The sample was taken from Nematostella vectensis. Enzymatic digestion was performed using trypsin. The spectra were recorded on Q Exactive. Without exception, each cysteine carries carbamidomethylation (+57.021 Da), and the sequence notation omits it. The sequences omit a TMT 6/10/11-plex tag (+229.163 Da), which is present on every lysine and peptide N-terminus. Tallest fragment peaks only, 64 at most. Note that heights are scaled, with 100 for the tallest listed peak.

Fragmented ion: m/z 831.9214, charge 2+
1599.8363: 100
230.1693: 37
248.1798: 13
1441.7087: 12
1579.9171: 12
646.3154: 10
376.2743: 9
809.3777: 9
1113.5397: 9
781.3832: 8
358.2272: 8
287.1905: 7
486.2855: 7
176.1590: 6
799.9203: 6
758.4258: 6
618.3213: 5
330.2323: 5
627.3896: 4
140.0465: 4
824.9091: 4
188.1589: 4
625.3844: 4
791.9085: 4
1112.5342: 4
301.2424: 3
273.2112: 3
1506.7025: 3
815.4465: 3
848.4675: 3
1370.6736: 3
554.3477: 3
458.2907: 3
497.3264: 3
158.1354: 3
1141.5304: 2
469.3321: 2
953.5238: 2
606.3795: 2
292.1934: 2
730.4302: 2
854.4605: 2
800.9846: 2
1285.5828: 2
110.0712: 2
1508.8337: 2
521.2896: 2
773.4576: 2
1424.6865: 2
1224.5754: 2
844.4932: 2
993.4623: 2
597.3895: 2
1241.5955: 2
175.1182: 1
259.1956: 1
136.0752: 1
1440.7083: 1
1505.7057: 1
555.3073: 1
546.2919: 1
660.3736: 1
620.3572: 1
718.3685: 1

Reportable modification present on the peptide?
Yes (oxidation on M9).

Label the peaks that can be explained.
whole tag (230.17) | b4 (646.32) | y1 (376.27) | b5 (809.38) | a5 (781.38) | b2 (358.23) | b1 (287.19) | b3 (486.29) | parent-CH4SO 2+ (799.92) | a4 (618.32) | a2 (330.23) | a3 (458.29) | y6-CH4SO (953.52) | y3-CH4SO (606.38) | y5 (854.46) | b7 (993.46) | a1 (259.20) | Y immonium (136.08)

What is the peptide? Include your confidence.
GAQCYPSFM(ox)K
How sure: near certain
Other possibilities: none close

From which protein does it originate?
EF-hand domain-containing protein (NEMVEDRAFT_v1g225785, A8DVR3), residues 177 to 186; it is shared, with other genes numbering 1.

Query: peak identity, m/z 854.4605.
For m/z 854.4605, the assignment is y5: the last 5 residues (PSFMK), charge 1+.

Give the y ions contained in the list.
y1 and y5.

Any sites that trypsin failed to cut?
No missed sites.